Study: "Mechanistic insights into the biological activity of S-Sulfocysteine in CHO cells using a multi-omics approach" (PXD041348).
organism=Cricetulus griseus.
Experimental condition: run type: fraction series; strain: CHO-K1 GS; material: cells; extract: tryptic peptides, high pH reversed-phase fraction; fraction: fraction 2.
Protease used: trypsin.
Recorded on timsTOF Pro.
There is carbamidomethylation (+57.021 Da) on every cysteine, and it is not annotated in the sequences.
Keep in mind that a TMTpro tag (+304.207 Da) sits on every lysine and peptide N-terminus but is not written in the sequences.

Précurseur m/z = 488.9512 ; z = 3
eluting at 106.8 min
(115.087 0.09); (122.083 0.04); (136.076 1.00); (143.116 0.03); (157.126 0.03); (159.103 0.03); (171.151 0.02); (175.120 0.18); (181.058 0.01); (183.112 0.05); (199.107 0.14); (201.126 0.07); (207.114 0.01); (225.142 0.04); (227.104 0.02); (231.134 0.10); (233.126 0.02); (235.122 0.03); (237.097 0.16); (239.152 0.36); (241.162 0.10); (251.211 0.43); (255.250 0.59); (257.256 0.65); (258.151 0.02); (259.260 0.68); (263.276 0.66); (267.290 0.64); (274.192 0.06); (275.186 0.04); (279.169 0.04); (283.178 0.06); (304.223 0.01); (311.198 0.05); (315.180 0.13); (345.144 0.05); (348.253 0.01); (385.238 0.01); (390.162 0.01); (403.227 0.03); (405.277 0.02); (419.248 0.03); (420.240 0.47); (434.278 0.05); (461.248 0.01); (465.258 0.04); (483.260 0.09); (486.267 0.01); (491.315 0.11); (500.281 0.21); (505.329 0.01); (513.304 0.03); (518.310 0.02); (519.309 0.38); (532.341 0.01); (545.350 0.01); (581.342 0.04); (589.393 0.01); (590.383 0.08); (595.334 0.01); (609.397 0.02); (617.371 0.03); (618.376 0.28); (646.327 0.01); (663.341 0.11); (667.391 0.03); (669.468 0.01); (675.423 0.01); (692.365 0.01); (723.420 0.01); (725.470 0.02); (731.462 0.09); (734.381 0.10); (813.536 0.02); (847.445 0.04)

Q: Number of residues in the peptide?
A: Residues: 10.

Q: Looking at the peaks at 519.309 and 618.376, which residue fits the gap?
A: The match is valine (V): gap 99.067, residue mass 99.068.

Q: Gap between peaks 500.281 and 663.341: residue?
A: Spacing 163.060 -> tyrosine (Y), residue mass 163.063.

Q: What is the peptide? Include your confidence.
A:
1. DVVLAYPEVR 0.99

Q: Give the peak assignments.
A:
175.120: y1+
403.227: y3+
500.281: y4+
663.341: y5+
734.381: y6+
420.240: b1+
519.309: b2+
618.376: b3+
731.462: b4+
483.260: y4-NH3+
646.327: y5-NH3+
465.258: y8-NH3++
491.315: a2+
590.383: a3+
390.162: internal YPE
136.076: immonium Y

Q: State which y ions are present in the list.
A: y1, y3, y4, y5 and y6.